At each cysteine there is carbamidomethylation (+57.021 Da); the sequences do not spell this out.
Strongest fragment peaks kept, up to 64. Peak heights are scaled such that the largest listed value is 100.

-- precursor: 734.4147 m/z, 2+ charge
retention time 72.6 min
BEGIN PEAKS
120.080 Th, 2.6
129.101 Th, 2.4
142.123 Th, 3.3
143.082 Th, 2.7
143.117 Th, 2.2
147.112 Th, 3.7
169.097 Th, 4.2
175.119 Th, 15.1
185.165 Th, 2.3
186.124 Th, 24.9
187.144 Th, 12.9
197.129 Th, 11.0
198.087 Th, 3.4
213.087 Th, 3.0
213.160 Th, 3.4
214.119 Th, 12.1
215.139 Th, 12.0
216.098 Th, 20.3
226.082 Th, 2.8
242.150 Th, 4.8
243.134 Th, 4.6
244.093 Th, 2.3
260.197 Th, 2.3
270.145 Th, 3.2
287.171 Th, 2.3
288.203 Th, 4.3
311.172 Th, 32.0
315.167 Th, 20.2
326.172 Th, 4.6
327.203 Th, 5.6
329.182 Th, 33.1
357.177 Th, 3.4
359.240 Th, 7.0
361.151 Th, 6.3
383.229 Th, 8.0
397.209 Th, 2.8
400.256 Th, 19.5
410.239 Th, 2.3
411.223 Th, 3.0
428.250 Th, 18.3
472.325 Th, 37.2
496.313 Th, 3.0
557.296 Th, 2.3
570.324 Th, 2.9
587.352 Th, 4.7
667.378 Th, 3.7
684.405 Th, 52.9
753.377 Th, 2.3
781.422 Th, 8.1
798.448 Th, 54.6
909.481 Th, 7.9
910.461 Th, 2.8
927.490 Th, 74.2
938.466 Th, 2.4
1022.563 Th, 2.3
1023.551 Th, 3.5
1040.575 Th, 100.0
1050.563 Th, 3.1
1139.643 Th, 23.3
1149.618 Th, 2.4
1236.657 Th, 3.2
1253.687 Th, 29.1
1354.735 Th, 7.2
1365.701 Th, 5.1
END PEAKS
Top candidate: ITNVLQ(+0.98)NPDLALR 99%
Modified residues: deamidation on Q6
Precursor error: +3.8 ppm
Intensity explained: 91%
Cleavages seen: 12 of 12
Marked peaks: y1 = 175.12; internal VL-CO = 185.17; internal NV-CO = 186.12; a2 = 187.14; b2-H2O = 197.13; internal TN-H2O = 198.09; internal PD = 213.09; internal VL = 213.16; internal NV = 214.12; b2 = 215.14; internal TN = 216.10; internal LQ(+0.98) = 243.13; internal Q(+0.98)N = 244.09; y2 = 288.20; b3-H2O = 311.17; internal TNV = 315.17; internal PDL = 326.17; internal NVL = 327.20; b3 = 329.18; internal LQ(+0.98)N = 357.18; y3 = 359.24; internal PDLA = 397.21; a4 = 400.26; b4-H2O = 410.24; b4-NH3 = 411.22; b4 = 428.25; y4 = 472.33; y10(2+) = 570.32; y5 = 587.35; y6-NH3 = 667.38; y6 = 684.41; y7-NH3 = 781.42; y7 = 798.45; y8-H2O = 909.48; y8-NH3 = 910.46; y8 = 927.49; y9-H2O = 1022.56; y9-NH3 = 1023.55; y9 = 1040.58; y10 = 1139.64; y11-NH3 = 1236.66; y11 = 1253.69; y12 = 1354.74

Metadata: This sample is of Homo sapiens origin. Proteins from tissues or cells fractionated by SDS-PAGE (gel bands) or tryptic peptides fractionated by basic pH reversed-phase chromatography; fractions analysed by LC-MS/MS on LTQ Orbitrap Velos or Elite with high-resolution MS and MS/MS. Sample conditions: clinical group: histologically normal; time: fetal; material: placenta; extract: basic reversed-phase peptide fractionation; method: basic reversed-phase fractionation, LTQ Orbitrap Elite; fraction: 17. The fragments were produced by HCD.